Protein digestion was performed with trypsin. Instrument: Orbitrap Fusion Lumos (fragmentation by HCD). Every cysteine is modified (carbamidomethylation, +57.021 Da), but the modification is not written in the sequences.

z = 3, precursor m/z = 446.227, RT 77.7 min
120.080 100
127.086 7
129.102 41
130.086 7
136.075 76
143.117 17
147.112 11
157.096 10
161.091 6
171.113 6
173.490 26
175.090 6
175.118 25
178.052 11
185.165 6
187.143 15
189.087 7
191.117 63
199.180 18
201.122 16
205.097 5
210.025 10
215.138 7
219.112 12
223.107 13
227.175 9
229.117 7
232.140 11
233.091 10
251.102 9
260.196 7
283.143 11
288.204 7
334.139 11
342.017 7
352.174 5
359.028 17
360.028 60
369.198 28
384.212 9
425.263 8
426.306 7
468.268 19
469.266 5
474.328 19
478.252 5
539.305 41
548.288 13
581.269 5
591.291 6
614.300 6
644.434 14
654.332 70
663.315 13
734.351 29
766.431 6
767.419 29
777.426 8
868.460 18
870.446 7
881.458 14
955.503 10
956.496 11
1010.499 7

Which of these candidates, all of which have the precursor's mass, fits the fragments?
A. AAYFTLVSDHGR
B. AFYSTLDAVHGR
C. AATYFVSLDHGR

Best fit: B
Matched b and y ions per candidate: 3 for A, 12 for B and 3 for C.

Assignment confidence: almost certain
Ion assignments: {"175.118": "y1", "232.140": "y2", "369.198": "y3", "468.268": "y4", "539.305": "y5", "654.332": "y6", "767.419": "y7", "384.212": "y7 2+", "868.460": "y8", "955.503": "y9", "478.252": "y9 2+", "219.112": "b2", "352.174": "y3-NH3", "191.117": "a2", "143.117": "internal-AV-CO", "161.091": "internal-ST-CO", "171.113": "internal-AV", "187.143": "internal-TL-CO", "189.087": "internal-ST", "201.122": "internal-LD-CO", "215.138": "internal-TL", "223.107": "internal-YS-CO", "229.117": "internal-LD", "233.091": "internal-YS-H2O", "251.102": "internal-YS", "120.080": "immonium F", "136.075": "immonium Y"}